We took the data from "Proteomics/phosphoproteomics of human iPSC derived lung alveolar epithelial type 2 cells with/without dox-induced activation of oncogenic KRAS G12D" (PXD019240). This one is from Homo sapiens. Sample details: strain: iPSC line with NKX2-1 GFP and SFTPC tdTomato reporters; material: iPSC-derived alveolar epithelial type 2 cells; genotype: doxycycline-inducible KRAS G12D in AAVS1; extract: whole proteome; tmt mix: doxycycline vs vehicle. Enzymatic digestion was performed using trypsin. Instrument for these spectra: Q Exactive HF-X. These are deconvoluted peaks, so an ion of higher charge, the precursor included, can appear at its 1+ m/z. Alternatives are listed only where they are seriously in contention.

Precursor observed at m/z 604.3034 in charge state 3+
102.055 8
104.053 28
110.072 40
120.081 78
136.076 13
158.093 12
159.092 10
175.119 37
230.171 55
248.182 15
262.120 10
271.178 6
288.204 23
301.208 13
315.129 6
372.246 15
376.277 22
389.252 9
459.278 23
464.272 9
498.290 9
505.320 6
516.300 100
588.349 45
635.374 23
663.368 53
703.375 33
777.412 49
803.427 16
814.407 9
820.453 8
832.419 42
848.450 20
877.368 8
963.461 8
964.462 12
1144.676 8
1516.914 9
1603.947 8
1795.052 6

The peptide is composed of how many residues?
Number of residues: 15.

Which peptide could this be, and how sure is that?
(tmt)-AASGFNAMEDAQTLR
Estimated confidence: 0.99

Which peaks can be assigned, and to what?
102.055 -> Imm-E, 104.053 -> Imm-M, 120.081 -> Imm-F, 158.093 -> y1-17, 175.119 -> y1, 230.171 -> whole tag, 262.120 -> int. FN, 271.178 -> y2-17, 288.204 -> y2, 301.208 -> b1, 315.129 -> int. DAQ, 372.246 -> b2, 389.252 -> y3, 459.278 -> b3, 498.290 -> b4-18, 516.300 -> b4, 588.349 -> y5, 635.374 -> a5, 663.368 -> b5, 703.375 -> y6, 777.412 -> b6, 814.407 -> y7-18, 820.453 -> a7, 832.419 -> y7, 848.450 -> b7, 963.461 -> y8

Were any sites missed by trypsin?
There are none.

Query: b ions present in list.
b1, b2, b3, b4, b5, b6 and b7.